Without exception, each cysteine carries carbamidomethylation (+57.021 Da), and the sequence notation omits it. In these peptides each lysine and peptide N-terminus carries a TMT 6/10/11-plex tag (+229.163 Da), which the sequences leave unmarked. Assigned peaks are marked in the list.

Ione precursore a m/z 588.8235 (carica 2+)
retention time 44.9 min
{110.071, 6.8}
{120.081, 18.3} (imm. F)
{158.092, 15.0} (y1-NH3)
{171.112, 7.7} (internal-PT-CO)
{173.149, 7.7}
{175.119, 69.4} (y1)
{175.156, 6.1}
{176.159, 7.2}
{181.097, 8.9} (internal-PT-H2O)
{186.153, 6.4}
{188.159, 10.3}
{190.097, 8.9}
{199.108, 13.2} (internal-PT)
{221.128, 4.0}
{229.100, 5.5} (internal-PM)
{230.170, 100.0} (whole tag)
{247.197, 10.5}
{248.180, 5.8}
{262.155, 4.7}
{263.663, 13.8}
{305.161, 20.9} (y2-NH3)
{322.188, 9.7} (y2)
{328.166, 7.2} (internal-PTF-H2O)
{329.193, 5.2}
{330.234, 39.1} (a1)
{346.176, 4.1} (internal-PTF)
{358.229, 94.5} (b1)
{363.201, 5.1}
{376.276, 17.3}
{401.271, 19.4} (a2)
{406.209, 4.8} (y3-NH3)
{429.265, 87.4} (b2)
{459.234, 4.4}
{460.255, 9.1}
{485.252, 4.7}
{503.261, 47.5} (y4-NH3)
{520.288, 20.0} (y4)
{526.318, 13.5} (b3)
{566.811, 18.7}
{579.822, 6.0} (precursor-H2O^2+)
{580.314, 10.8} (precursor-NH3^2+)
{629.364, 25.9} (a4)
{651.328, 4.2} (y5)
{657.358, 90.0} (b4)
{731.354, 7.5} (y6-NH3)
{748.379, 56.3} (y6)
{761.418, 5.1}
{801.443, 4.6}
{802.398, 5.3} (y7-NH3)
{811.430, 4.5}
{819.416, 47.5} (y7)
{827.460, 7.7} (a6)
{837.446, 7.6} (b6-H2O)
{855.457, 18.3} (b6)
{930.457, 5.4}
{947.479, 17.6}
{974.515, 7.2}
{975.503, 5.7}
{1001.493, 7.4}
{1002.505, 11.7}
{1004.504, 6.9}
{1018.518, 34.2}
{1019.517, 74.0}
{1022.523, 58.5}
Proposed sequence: QAPMPTFR
Estimated probability: 99%
Theoretical neutral mass: 1175.6324 Da
Precursor error: +0.0 ppm
Matched intensity: 69%
Backbone bonds with an ion: 6 of 7
Protein: Acyl-CoA 6-desaturase (Fads2, Q9Z0R9)
Species: Mus musculus
Measured neutral mass: 1175.632 Da
Residues whose order the peaks leave open: P5-T6

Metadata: The study's record names Homo sapiens and Mus musculus. Recorded for this sample: method: TMT isobaric labelling, high pH reversed-phase fractionation, nanoLC-MS/MS DDA; fraction: fraction 11. Digestion was done with trypsin. Fragmentation was done with HCD.